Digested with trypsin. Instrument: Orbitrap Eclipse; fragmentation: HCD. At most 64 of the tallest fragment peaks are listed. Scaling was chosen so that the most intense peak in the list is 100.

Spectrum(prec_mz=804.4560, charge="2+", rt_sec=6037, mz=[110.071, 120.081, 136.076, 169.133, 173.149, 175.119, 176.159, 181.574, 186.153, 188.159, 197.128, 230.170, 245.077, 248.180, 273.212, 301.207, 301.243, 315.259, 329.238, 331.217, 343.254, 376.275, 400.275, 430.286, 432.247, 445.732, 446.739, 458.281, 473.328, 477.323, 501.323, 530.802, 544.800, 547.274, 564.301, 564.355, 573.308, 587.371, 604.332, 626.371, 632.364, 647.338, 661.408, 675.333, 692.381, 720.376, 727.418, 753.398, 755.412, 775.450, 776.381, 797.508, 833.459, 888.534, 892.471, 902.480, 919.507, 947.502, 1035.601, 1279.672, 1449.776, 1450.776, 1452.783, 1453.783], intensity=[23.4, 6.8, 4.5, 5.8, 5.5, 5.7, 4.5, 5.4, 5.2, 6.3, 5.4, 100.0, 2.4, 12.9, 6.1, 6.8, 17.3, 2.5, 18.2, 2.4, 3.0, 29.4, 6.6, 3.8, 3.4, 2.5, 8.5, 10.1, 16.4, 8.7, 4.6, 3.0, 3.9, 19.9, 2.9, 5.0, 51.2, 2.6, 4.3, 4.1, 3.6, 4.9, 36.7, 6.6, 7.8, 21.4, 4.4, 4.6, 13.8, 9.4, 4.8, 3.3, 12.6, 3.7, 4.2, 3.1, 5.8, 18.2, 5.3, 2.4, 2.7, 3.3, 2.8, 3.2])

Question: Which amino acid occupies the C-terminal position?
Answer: Lysine (K).

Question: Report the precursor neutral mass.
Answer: Neutral mass = 2 × (m/z − 1.00728) = 1606.897 Da.

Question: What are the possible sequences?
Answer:
1. [TMT6plex]-VEDFLNPSTK[TMT6plex], 0.99

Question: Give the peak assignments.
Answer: 376.275 is y1 | 477.323 is y2 | 564.355 is y3 | 661.408 is y4 | 775.450 is y5 | 888.534 is y6 | 1035.601 is y7 | 1279.672 is y9 | 329.238 is b1 | 458.281 is b2 | 573.308 is b3 | 720.376 is b4 | 833.459 is b5 | 947.502 is b6 | 301.243 is a1 | 430.286 is a2 | 692.381 is a4 | 919.507 is a6 | 245.077 is int ED | 120.081 is imm F | 230.170 is tag ion